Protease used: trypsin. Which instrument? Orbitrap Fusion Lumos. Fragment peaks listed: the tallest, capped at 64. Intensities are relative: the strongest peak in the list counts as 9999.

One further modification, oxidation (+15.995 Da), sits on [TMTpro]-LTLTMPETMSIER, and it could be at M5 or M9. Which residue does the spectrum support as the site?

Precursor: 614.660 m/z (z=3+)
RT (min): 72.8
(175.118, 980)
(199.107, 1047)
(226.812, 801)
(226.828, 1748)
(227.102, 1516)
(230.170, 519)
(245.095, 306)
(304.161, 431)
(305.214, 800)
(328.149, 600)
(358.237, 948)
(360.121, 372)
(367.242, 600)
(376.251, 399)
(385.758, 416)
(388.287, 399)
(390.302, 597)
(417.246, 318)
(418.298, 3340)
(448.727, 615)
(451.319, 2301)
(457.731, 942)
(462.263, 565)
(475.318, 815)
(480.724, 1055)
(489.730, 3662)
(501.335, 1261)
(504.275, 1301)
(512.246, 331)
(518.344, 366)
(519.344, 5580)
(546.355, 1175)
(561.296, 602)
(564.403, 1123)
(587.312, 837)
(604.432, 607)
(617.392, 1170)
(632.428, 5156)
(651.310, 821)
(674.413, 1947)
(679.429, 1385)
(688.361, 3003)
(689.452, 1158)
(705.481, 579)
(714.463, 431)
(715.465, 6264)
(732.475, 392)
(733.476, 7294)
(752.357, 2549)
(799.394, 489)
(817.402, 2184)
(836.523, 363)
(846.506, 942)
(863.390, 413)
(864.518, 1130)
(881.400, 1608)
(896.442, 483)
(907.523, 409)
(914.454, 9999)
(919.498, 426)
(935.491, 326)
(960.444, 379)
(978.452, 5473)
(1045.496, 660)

Ion evidence (y8^2 at 489.730, y6 at 752.357 and y8 at 978.452) fits M9, not M5. [TMTpro]-LTLTMPETM[Oxidation]SIER, modified at M9.

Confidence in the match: 99%
Explained peaks: 175.118 = y1, 199.107 = int PE-CO, 227.102 = int PE, 304.161 = y2, 305.214 = whole tag, 328.149 = int PET, 390.302 = a1, 417.246 = y3, 418.298 = b1, 457.731 = y8-CH4SO^2, 480.724 = y8-H2O^2, 489.730 = y8^2, 501.335 = b2-H2O, 504.275 = y4, 519.344 = b2, 587.312 = y5-CH4SO, 604.432 = a3, 632.428 = b3, 651.310 = y5, 688.361 = y6-CH4SO, 705.481 = a4, 715.465 = b4-H2O, 733.476 = b4, 752.357 = y6, 817.402 = y7-CH4SO, 836.523 = a5, 846.506 = b5-H2O, 863.390 = y7-H2O, 864.518 = b5, 881.400 = y7, 914.454 = y8-CH4SO, 960.444 = y8-H2O, 978.452 = y8, 1045.496 = y9-CH4SO
Likely also present: [TMTpro]-AVAAGM[Oxidation]NPMDLK[TMTpro], 3+, precursor 614.67. Ions: 451.319 = y1, 475.318 = b2, 546.355 = b3, 564.403 = y2, 617.392 = b4, 674.413 = b5, 679.429 = y3, 907.523 = y5, 935.491 = b7